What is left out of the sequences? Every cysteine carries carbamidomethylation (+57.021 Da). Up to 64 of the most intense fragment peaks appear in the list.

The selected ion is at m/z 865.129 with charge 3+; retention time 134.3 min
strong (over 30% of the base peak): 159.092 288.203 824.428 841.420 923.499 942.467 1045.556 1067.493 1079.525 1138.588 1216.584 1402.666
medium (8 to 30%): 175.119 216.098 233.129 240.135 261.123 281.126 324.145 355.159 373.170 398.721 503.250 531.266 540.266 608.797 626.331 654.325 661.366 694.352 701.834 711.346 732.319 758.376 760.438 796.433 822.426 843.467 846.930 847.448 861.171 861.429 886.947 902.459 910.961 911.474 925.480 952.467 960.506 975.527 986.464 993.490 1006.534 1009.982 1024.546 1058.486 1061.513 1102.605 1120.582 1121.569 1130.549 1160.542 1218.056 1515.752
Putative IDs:
1. STTTIGLVQALGAHLHQNVFACVR (confidence 0.90)
Explained intensity: 10%
Bonds covered: 7 of 23
Protein: C-1-tetrahydrofolate synthase, cytoplasmic (Mthfd1, P27653)
Protein positions: 387-410
Order not shown by the fragments: S1-I5, G6-L7, A10-L15, Q17-V23
Peak annotations:
y1+ 175.119
b4-H2O+ 373.170
y15++ 846.930
y16-NH3++ 902.459
y16++ 910.961
y17++ 960.506
y8+ 993.490
y19++ 1045.556
y9+ 1130.549

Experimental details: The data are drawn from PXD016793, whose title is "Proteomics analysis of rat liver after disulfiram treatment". This sample is of Rattus norvegicus origin. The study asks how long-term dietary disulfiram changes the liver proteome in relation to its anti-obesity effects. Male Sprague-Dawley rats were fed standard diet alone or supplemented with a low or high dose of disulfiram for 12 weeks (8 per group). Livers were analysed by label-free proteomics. Liver homogenized in sodium deoxycholate buffer, reduced/alkylated (TCEP, chloroacetamide), trypsin digested, SDB-RPS StageTip cleanup; nanoLC C18 120 min gradient, Q Exactive HF-X DDA top20 HCD positive mode; MaxQuant LFQ. Experimental condition: strain: Sprague-Dawley; material: liver; treatment: disulfiram; dose: 100 mg/kg body weight; medium: standard diet; time: 12 weeks. The sample was digested using trypsin. The method of fragmentation was HCD.